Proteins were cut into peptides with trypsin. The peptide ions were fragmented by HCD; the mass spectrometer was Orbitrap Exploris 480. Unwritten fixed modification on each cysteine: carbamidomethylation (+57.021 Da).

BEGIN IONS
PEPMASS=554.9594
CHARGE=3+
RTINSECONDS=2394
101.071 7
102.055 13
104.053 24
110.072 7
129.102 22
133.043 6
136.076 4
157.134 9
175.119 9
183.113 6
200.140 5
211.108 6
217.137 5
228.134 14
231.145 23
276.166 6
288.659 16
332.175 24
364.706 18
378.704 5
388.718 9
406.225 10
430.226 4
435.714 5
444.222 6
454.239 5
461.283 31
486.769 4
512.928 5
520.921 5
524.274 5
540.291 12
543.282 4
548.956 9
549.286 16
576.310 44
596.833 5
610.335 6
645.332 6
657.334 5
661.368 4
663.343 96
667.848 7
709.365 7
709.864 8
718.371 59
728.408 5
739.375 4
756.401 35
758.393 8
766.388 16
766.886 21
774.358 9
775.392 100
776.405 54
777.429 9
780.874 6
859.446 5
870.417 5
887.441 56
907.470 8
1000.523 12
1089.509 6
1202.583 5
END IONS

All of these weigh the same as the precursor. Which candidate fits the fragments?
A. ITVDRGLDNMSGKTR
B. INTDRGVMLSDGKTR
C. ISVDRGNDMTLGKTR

B (INTDRGVMLSDGKTR). b and y ions with a match: 6 for A, 23 for B and 7 for C.

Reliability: 99%
Assigned peaks: 104.053 is M immonium, 175.119 is y1, 200.140 is a2, 211.108 is b2-17, 228.134 is b2, 231.145 is y4^2, 276.166 is y2, 288.659 is y5^2, 332.175 is y6^2, 378.704 is b7^2, 388.718 is y7^2, 435.714 is b8-17^2, 444.222 is b8^2, 454.239 is y8^2, 461.283 is y4, 548.956 is p-18^3, 549.286 is p-17^3, 576.310 is y5, 610.335 is y11^2, 645.332 is y6-18, 657.334 is b6, 663.343 is y6, 667.848 is y12^2, 709.365 is y13-18^2, 709.864 is y13-17^2, 718.371 is y13^2, 728.408 is a7, 739.375 is b7-17, 756.401 is b7, 766.388 is y14-18^2, 766.886 is y14-17^2, 775.392 is y14^2, 859.446 is a8, 870.417 is b8-17, 887.441 is b8, 907.470 is y8, 1000.523 is b9, 1202.583 is b11